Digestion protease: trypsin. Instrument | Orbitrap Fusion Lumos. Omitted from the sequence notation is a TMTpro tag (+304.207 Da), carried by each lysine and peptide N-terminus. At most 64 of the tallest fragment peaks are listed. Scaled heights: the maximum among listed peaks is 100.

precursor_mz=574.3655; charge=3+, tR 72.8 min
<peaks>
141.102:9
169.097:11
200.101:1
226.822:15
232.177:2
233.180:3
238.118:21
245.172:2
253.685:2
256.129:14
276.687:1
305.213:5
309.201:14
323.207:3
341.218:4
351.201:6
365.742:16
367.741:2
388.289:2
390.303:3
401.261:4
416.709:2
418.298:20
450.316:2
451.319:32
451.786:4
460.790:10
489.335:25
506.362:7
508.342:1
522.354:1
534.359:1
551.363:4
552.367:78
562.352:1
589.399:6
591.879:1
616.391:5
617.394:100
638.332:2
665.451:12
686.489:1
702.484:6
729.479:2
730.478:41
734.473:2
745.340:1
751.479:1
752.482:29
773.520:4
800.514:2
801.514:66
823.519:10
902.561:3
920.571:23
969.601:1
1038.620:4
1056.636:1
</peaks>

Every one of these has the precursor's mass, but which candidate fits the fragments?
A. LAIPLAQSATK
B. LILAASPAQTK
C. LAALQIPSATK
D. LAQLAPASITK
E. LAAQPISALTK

LAQLAPASITK, choice D.

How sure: confident, 99%
Assignments:
mz,ion
141.102,internal-AP-CO
169.097,internal-AP
200.101,internal-AQ
238.118,internal-PAS-H2O
256.129,internal-PAS
276.687,y2^2
305.213,whole tag
367.741,y4-H2O^2
390.303,a1
418.298,b1
451.319,y1
451.786,y6-H2O^2
460.790,y6^2
489.335,b2
534.359,y2-H2O
552.367,y2
589.399,a3
617.394,b3
665.451,y3
702.484,a4
730.478,b4
734.473,y4-H2O
752.482,y4
773.520,a5
801.514,b5
823.519,y5
902.561,y6-H2O
920.571,y6
969.601,b7
1038.620,b8-H2O
1056.636,b8